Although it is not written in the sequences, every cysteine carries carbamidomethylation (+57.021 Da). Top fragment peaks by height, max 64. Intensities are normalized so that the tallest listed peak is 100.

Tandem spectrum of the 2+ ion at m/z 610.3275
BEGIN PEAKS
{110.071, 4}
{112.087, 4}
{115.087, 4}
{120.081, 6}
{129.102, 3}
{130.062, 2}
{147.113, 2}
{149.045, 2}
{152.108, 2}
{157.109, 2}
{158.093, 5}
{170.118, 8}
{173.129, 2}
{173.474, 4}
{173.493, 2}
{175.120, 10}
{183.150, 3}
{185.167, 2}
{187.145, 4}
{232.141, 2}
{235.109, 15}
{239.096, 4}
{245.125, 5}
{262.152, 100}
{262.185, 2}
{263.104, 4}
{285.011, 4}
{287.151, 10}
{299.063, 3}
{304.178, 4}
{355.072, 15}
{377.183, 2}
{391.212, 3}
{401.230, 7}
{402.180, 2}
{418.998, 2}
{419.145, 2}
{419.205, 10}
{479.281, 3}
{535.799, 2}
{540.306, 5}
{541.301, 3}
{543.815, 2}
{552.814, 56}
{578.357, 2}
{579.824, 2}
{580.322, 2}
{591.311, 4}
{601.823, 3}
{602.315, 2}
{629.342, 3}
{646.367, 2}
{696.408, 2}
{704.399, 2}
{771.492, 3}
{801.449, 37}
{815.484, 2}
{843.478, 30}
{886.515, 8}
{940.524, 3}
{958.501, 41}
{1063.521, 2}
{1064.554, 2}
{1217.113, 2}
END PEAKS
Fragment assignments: y1 +R (175.120), y2 +S (262.152), y3 +D (377.183), y4 +K[hydroxyisobutyryl] (591.311), y5 +L (704.399), y6 +P (801.449), y6++ (401.230), y7++ +R (479.281), y8++ +F (552.814), b2 +DF (263.104), b3 +R (419.205), b5 +PL (629.342), b6 +K[hydroxyisobutyryl] (843.478), b7 +D (958.501), y1-H2O (157.109), y1-NH3 (158.093), y2-NH3 (245.125), y4-H2O++ (287.151), y7-NH3 (940.524), y8-H2O++ (543.815), b3-NH3 (402.180), a2 (235.109), a3 (391.212), a6 (815.484), int. FR (304.178), int. PLK[hydroxyisobutyryl]D (540.306), imm(R-NH3) (112.087), imm(F) (120.081)
Top candidate: DFRPLK[hydroxyisobutyryl]DSR
P(correct): 90%
PTMs: hydroxyisobutyrylation on K6
Theoretical neutral mass: 1218.6357 Da
Mass error: +3.9 ppm
Intensity explained: 76%
Bond coverage: 8 of 8
Protein match: Cell adhesion molecule 1 (Cadm1, Q8R5M8)
Position in protein: 91-99
Neutral mass: 1218.640 Da
Order not fixed by the main ion series: none

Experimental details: The sample is from Mus musculus. Proteolytic enzyme: trypsin. MS instrument: Q Exactive Plus | fragmentation: HCD.